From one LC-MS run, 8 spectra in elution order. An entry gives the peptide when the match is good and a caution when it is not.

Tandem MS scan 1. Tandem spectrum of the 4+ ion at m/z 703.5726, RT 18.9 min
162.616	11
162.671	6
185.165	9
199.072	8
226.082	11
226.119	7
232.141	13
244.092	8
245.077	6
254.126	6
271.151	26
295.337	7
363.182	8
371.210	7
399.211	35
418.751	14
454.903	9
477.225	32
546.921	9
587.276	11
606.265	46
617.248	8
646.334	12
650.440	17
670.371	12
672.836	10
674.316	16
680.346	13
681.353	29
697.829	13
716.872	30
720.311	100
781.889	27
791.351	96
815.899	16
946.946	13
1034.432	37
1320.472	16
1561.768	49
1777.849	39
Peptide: NRQPPSKPQEQAAESENEANENMGR (prob. 99%)
Peak annotations:
  720.311 y6
  791.351 y7
  1561.768 b14
  606.265 y5
  1777.849 b16
  1034.432 y9
  399.211 b3
  477.225 y4
  716.872 b13^2+
  681.353 b12^2+
  271.151 b2
  815.899 b15-18^2+
  674.316 b18^3+
  232.141 y2
  680.346 b6
  226.082 int. EN-18
  672.836 b12-17^2+
  617.248 y11-17^2+
  363.182 y3
  244.092 int. EN
  226.119 int. QP
  371.210 a3
  254.126 b2-17

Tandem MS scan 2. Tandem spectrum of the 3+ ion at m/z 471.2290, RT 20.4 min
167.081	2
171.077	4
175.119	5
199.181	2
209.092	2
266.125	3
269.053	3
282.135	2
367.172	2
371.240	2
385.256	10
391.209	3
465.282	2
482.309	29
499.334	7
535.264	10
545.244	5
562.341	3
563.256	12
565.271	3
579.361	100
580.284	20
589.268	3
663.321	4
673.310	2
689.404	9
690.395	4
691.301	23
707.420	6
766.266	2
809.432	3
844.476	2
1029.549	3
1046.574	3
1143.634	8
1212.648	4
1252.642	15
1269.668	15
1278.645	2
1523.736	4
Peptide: TS[Phospho]PTTHQPPPIR (prob. 90%) or T[Phospho]SPTTHQPPPIR (prob. 10%)
The peaks do not settle the modification site.
Peak annotations for the leading candidate:
  579.361 y5
  482.309 y4
  385.256 y3
  1143.634 y10
  707.420 y6
  175.119 y1
  171.077 b2-98
  1212.648 y11-98
  690.395 y6-17
  269.053 b2
  565.271 int. PTTHQ
  1046.574 y9
  562.341 y5-17
  266.125 int. HQ
  1029.549 y9-17
  465.282 y4-17
  844.476 y7
  367.172 int. THQ

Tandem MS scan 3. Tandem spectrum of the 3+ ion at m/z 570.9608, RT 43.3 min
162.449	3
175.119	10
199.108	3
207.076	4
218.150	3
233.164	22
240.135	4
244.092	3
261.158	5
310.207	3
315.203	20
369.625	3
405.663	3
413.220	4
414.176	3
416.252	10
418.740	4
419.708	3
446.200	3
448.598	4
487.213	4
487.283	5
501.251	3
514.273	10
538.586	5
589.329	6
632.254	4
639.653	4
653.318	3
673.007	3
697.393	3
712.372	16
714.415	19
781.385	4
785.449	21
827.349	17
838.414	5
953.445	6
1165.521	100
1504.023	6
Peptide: DQKDPENVANLATPAK (prob. 99%)
Peak annotations:
  785.449 y8
  315.203 y3
  714.415 y7
  827.349 b7
  416.252 y4
  487.283 y5
  487.213 b4
  697.393 y7-17
  244.092 b2
  414.176 b7^2+
  218.150 y2
  405.663 b7-17^2+

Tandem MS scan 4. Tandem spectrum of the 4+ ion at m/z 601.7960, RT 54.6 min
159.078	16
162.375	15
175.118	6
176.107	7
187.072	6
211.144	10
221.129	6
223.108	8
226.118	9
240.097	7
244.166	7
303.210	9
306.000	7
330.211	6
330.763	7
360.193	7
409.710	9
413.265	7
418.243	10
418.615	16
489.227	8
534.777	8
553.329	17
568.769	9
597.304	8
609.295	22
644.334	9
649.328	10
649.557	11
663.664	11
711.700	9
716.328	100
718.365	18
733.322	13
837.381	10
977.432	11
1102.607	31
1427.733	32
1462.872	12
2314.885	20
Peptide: IC[Carbamidomethyl]ANHHIMPLMELKPNAGSDR (prob. 90%)
Peak annotations:
  716.328 y7
  1427.733 y13
  609.295 y11^2+
  733.322 b6
  977.432 b8
  649.328 y17^3+
  211.144 int. PL
  597.304 prec-18^4+
  534.777 y10-18^2+
  489.227 b8^2+
  175.118 y1

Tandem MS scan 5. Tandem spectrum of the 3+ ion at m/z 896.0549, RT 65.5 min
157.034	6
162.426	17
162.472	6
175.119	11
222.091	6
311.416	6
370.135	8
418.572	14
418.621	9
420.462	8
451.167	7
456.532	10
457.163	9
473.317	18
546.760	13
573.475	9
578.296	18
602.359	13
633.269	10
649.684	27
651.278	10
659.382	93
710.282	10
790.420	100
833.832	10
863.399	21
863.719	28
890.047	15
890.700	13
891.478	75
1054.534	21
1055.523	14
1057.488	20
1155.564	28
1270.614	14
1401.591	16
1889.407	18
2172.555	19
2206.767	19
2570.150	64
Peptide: ESGNSTMGRTS[Phospho]LDDTYTMGEGLKR (prob. 35%) or ESGNST[Phospho]MGRTSLDDTYTMGEGLKR (prob. 25%) or ESGNSTMGRT[Phospho]SLDDTYTMGEGLKR (prob. 15%) or ESGNS[Phospho]TMGRTSLDDTYTMGEGLKR (prob. 10%) or something unlisted (prob. 15%)
The peaks do not settle the modification site.
Peak annotations for the leading candidate:
  790.420 y7
  659.382 y6
  891.478 y8
  1155.564 y10
  1054.534 y9
  863.399 prec-98^3+
  1057.488 y19-98^2+
  578.296 y10^2+
  473.317 y4
  890.047 prec-18^3+
  1270.614 y11
  602.359 y5
  175.119 y1
  457.163 b5-18
  370.135 b4-18

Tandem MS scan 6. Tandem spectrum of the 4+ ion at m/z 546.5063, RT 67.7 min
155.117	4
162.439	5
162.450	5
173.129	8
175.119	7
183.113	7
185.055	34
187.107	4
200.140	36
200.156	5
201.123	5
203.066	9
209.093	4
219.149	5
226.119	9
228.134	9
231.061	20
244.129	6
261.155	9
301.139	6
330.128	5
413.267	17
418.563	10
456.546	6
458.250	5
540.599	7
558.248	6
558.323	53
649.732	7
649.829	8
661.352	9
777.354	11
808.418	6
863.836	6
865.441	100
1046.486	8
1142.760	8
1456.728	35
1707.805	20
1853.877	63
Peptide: DDVFSYHQQFDDKPSLNK (prob. 90%)
Peak annotations:
  1853.877 y15
  558.323 y5
  1456.728 y12
  231.061 b2
  203.066 a2
  261.155 y2
  540.599 y13^3+
  244.129 y2-17
  330.128 b3

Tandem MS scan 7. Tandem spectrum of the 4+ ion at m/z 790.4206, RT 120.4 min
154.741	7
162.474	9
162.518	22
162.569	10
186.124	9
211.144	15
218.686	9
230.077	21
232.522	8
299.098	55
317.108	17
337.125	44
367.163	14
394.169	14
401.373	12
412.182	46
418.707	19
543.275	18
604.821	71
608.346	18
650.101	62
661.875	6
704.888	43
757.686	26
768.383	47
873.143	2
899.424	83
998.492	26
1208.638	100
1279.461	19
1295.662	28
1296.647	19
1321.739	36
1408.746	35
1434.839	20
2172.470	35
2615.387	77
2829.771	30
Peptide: DNSILPPLDKEKGETLLSPLVMC[Carbamidomethyl]GPHGLK (prob. 90%)
Peak annotations:
  1208.638 y11
  899.424 y8
  604.821 y11^2+
  299.098 b3-18
  768.383 y7
  412.182 b4-18
  704.888 y13^2+
  1408.746 y13
  1295.662 y12
  998.492 y9
  230.077 b2
  543.275 b5
  608.346 y6
  317.108 b3
  211.144 int. LP
  186.124 int. KG

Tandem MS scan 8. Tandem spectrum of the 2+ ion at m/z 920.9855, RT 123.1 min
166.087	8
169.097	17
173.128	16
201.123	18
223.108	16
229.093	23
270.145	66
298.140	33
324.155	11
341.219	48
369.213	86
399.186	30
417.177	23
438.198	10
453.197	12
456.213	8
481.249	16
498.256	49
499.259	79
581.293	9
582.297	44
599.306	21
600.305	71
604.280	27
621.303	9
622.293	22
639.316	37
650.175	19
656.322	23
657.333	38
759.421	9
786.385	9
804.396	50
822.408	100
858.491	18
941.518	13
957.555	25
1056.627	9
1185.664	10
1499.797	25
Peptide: NNINAEEVVVGDLVEVK (prob. 90%)
Peak annotations:
  1499.797 y14
  957.555 y9
  229.093 b2
  858.491 y8
  1185.664 y11
  1056.627 y10
  759.421 y7
  456.213 b4

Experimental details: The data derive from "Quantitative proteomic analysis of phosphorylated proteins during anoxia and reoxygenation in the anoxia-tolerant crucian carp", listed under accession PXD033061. The analysed material came from Carassius carassius. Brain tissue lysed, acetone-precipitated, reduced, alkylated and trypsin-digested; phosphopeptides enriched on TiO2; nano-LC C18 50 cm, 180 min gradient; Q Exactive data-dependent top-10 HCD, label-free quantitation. Sample details: material: brain; extract: phosphopeptides (TiO2 enrichment). enzyme=trypsin. The instrument in this experiment was Q Exactive.